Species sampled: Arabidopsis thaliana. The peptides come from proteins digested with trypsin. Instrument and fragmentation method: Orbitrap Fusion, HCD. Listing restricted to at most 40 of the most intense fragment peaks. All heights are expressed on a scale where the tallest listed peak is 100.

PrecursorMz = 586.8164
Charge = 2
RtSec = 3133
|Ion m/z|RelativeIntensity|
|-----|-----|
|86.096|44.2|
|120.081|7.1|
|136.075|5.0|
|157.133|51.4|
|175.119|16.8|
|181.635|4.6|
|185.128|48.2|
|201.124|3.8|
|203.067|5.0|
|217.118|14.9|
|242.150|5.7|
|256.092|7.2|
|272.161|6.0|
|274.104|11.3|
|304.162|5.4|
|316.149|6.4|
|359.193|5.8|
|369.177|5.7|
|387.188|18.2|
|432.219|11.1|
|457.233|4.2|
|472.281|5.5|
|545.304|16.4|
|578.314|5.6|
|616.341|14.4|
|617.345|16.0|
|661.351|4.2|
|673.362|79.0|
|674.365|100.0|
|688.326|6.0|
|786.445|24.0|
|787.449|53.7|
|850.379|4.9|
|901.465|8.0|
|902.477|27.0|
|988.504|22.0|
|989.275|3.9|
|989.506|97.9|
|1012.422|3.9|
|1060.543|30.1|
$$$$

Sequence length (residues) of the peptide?
11 residues in total.

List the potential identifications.
LASDLGALQER
Certainty: 99%

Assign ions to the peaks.
175.119 = y1 +R; 304.162 = y2 +E; 432.219 = y3 +Q; 545.304 = y4 +L; 616.341 = y5 +A; 673.362 = y6 +G; 786.445 = y7 +L; 901.465 = y8 +D; 988.504 = y9 +S; 185.128 = b2 +LA; 272.161 = b3 +S; 387.188 = b4 +D; 369.177 = b4-H2O; 157.133 = a2; 359.193 = a4; 203.067 = int SD; 242.150 = int LQ; 256.092 = int ASD-H2O; 274.104 = int ASD; 316.149 = int SDL; 86.096 = immonium L/I

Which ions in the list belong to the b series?
b2, b3 and b4.